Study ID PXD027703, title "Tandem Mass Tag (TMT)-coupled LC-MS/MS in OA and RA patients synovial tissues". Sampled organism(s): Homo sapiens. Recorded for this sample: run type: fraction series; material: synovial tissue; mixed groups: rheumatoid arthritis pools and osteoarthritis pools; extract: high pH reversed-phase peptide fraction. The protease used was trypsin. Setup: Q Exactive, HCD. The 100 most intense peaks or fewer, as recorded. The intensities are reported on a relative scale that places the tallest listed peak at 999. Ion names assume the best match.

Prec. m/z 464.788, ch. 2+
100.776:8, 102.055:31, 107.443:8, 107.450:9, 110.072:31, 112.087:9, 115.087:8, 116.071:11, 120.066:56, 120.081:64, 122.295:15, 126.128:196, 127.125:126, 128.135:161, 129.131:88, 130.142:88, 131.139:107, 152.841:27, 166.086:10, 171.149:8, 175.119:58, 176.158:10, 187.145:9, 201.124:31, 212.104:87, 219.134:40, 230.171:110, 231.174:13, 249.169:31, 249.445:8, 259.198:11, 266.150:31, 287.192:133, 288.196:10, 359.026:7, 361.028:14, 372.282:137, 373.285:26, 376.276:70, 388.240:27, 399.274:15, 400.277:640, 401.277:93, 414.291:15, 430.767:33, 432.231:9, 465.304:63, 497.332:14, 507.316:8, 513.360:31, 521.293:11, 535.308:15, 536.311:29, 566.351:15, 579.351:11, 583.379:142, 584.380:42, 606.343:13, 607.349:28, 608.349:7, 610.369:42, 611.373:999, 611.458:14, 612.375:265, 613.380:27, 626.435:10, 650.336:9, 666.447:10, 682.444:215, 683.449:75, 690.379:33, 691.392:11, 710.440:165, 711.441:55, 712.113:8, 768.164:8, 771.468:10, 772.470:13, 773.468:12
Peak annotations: y1 120.066; y2 219.134; b1 287.192; b2 400.277; b3 497.332; b4 611.373; b5 710.440; y1-H2O 102.055; y2-H2O 201.124; a1 259.198; a2 372.282; a4 583.379; a5 682.444; internal PN 212.104; tag ion 230.171; reporter 126.128; reporter 127.125; reporter 128.135; reporter 129.131; reporter 130.142; reporter 131.139; tag ion iso1 231.174; b1 iso1 288.196; a2 iso1 373.285; b2 iso1 401.277; a4 iso1 584.380; b4 iso1 612.375; b4 iso2 613.380; a5 iso1 683.449; b5 iso1 711.441
Candidates: {"[TMT6plex]-GLPNVVT": "very strong"}
PTMs: a TMT 6/10/11-plex tag on the N-terminus
Elemental formula: C39[13C]4H74N9[15N]O12
Calculated monoisotopic mass: 927.5592 Da
Cleavages seen: 6 of 6
Source protein: Proteoglycan 4 (PRG4, Q92954)
Protein positions: 1345-1351
Measured neutral mass: 927.561 Da
Specificity: one end was not made by the enzyme
Residues the ladder does not order: none